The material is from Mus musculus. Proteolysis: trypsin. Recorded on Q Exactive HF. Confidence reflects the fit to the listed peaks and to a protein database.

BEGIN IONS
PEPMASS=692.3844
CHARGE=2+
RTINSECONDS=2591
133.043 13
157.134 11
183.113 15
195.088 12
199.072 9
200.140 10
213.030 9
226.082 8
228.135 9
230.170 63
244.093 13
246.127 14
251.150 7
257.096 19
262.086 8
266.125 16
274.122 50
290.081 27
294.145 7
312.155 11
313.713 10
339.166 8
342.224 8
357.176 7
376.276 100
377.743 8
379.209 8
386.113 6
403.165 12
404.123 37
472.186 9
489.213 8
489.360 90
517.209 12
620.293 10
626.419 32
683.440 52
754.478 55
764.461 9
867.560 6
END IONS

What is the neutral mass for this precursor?
Computed: 1382.754 Da. Method: (m/z − 1.00728) × 2.

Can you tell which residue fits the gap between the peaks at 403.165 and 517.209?
Peak-to-peak difference 114.044; matches asparagine (N), residue mass 114.043.

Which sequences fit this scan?
LC[+57.0215]ENIAGHLK[+229.1629] (prob. 99%)

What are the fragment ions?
{"376.276": "y1", "489.360": "y2", "626.419": "y3", "683.440": "y4", "754.478": "y5", "377.743": "y5²⁺", "867.560": "y6", "274.122": "b2", "403.165": "b3", "517.209": "b4", "246.127": "a2", "489.213": "a4", "195.088": "int. GH", "200.140": "int. NI-CO", "226.082": "int. EN-H2O", "228.135": "int. NI", "244.093": "int. EN", "251.150": "int. HL", "262.086": "int. C[+57.0215]E-CO", "266.125": "int. AGH", "290.081": "int. C[+57.0215]E", "339.166": "int. ENI-H2O", "357.176": "int. ENI", "379.209": "int. IAGH", "386.113": "int. C[+57.0215]EN-H2O", "404.123": "int. C[+57.0215]EN", "133.043": "imm(C(cam))", "230.170": "whole tag"}

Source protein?
Catalase (Cat, P24270), residues 459 to 468 (other genes whose proteins hold it: 1).

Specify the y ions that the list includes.
y1, y2, y3, y4, y5 and y6.

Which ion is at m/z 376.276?
That peak, m/z 376.276, is y1: the last residue (K), charge 1+.